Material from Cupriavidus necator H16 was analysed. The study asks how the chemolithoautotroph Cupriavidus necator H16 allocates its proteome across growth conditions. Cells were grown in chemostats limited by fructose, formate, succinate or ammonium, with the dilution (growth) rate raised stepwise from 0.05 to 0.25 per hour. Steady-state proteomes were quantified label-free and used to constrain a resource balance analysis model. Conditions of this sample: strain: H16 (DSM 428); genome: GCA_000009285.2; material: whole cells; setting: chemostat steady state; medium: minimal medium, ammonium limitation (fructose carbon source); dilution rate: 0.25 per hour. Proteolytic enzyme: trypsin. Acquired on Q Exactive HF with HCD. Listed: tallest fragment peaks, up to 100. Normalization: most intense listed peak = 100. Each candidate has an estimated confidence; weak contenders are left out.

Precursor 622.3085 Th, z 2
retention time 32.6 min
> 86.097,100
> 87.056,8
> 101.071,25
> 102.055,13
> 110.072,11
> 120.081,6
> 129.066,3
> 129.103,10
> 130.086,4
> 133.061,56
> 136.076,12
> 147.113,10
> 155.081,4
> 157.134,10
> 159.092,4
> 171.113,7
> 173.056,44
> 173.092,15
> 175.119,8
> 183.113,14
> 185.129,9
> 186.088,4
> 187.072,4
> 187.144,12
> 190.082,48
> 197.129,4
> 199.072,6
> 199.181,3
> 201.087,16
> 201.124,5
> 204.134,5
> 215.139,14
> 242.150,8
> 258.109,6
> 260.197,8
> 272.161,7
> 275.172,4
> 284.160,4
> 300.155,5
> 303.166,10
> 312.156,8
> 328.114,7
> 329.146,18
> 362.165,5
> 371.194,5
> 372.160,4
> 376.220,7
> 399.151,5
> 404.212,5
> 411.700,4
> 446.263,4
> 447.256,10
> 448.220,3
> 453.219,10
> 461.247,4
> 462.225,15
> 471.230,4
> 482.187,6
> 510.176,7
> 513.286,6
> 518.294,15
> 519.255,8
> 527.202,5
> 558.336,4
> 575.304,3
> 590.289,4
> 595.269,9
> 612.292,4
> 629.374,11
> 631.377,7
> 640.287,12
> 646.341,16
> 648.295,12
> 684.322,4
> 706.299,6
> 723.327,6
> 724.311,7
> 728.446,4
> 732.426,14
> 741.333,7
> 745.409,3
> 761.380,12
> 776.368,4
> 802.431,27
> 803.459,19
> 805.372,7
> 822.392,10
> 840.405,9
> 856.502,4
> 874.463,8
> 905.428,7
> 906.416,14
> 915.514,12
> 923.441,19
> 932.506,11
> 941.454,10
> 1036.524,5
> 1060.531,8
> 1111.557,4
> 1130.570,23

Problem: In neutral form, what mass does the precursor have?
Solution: The neutral mass is 1242.602 Da, from (m/z − 1.00728) × 2.

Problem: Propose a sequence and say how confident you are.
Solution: QTC(+57.02)HITVTLGN [confident, 99%]

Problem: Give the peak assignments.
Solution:
m/z 86.097: L/I immonium
m/z 87.056: N immonium
m/z 101.071: a1
m/z 110.072: H immonium
m/z 133.061: y1
m/z 171.113: int. LG
m/z 173.056: y2-NH3
m/z 183.113: int. TV-H2O
m/z 187.144: int. IT-CO
m/z 190.082: y2
m/z 197.129: int. IT-H2O
m/z 201.124: int. TV
m/z 215.139: int. IT
m/z 272.161: int. TLG
m/z 303.166: y3
m/z 362.165: b6-H2O++
m/z 404.212: y4
m/z 411.700: b7-H2O++
m/z 462.225: b8-H2O++
m/z 471.230: b8++
m/z 510.176: b4-NH3
m/z 519.255: b9-NH3++
m/z 527.202: b4
m/z 612.292: a5
m/z 640.287: b5
m/z 723.327: b6-H2O
m/z 724.311: b6-NH3
m/z 741.333: b6
m/z 822.392: b7-H2O
m/z 840.405: b7
m/z 923.441: b8-H2O
m/z 941.454: b8
m/z 1036.524: b9-H2O
m/z 1111.557: b10

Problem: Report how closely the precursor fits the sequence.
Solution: Error in ppm: -0.2 (calculated m/z 622.3086).

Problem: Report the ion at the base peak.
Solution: The peak at m/z 86.097 is the ion L/I immonium, which here means the immonium ion of leucine or isoleucine.

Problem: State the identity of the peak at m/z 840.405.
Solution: The peak at m/z 840.405 is assigned to b7, which represents the first 7 residues (QTCHITV), charge 1+.

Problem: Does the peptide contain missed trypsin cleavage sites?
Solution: Zero.